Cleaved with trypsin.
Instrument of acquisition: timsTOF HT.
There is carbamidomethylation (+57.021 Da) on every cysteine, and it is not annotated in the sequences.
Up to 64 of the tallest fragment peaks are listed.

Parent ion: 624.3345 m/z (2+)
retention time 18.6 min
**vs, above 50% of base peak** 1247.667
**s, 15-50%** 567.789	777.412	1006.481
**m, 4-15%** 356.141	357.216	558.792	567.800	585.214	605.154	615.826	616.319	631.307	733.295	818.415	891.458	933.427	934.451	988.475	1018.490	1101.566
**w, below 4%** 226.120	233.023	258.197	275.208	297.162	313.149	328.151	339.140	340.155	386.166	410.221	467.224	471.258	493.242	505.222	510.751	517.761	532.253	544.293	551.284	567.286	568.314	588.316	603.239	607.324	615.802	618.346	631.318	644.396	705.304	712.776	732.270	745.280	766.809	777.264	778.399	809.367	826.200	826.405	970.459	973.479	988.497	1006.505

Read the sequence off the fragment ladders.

The precursor is at m/z 624.3345, its charge is 2+, and its neutral mass is 1246.654 Da.

y ladder, starting at 19.018 for water plus a proton, read from the C-terminus:
y2 275.208: +256.190 = maybe K + K
y 777.412: +502.204 = a gap, left open
y 891.458: +114.046 = N
y 1006.481: +115.023 = D
Going from the last y ion to the whole peptide (MH+): 241.18 = a gap consistent with K + L/I

Series: b; read from: N-terminus; start: a proton (1.007):
b 357.216: +356.209 = a gap, left open
b 471.258: +114.042 = N
b 568.314: +97.056 = P
b 826.405: +258.091 = maybe E + E
b 973.479: +147.074 = F
b 1101.566: +128.087 = K
Mass difference, last b ion to MH+ minus H2O: 128.09 = K

Together the steps give [241.18]DNP[258.091]FKK, with each open stretch written as its mass.

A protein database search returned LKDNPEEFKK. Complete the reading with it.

241.18: LK, 241.179 by calculation
258.091: EE, 258.085 by calculation
The whole peptide comes to 1246.656 Da, against 1246.654 measured.

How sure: near certain, 99%
Matched peaks: {"275.208": "y2", "777.412": "y6", "891.458": "y7", "1006.481": "y8", "567.789": "y9²⁺", "357.216": "b3", "471.258": "b4", "568.314": "b5", "826.405": "b7", "973.479": "b8", "1101.566": "b9", "551.284": "b9²⁺", "988.475": "y8-H2O", "558.792": "y9-H2O²⁺", "809.367": "b7-NH3", "615.826": "prec-NH3²⁺", "1247.667": "prec", "631.307": "int. PEEFK"}